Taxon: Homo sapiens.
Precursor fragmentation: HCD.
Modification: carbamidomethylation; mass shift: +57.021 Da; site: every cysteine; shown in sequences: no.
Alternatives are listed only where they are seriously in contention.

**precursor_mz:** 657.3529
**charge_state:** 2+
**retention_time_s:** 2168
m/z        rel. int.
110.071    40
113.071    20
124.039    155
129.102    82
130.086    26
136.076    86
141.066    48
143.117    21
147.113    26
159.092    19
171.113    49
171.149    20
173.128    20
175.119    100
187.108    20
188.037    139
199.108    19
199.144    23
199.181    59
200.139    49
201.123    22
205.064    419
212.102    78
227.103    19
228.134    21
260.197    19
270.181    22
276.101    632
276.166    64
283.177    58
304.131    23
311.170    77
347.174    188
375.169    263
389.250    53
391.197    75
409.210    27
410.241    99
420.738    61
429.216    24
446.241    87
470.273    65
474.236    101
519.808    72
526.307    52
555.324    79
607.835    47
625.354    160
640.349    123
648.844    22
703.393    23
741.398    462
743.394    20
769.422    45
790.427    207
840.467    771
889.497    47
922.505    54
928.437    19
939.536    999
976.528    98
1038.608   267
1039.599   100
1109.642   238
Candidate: GM(+15.99)AVVVTNHITR
Posterior probability: 0.99
Could also be: -
Modifications: oxidation on M2
Elemental formula: C55H96N18O17S
Theoretical neutral mass: 1312.6922 Da
Error: -0.7 ppm
Bonds covered: 10 of 11
Protein match: DNA repair protein RAD51 homolog 4 (RAD51D, O75771)
Organism: Homo sapiens
Order not fixed by the main ion series: G1-M2
What each peak is: 110.071 -> imm. H; 141.066 -> b_2-CH4SO; 143.117 -> AV-CO internal; 171.113 -> AV internal; 171.149 -> VV-CO internal; 173.128 -> VT-CO internal; 175.119 -> y_1; 199.144 -> VV internal; 201.123 -> VT internal; 205.064 -> b_2; 212.102 -> b_3-CH4SO; 270.181 -> AVV internal; 276.101 -> b_3; 276.166 -> y_2; 311.170 -> b_4-CH4SO; 347.174 -> a_4; 375.169 -> b_4; 389.250 -> y_3; 410.241 -> b_5-CH4SO; 420.738 -> y_7++; 446.241 -> a_5; 470.273 -> y_8++; 474.236 -> b_5; 519.808 -> y_9++; 526.307 -> y_4; 555.324 -> y_10++; 625.354 -> p-CH4SO++; 640.349 -> y_5; 648.844 -> p-NH3++; 741.398 -> y_6; 840.467 -> y_7; 922.505 -> y_8-NH3; 939.536 -> y_8; 1038.608 -> y_9; 1109.642 -> y_10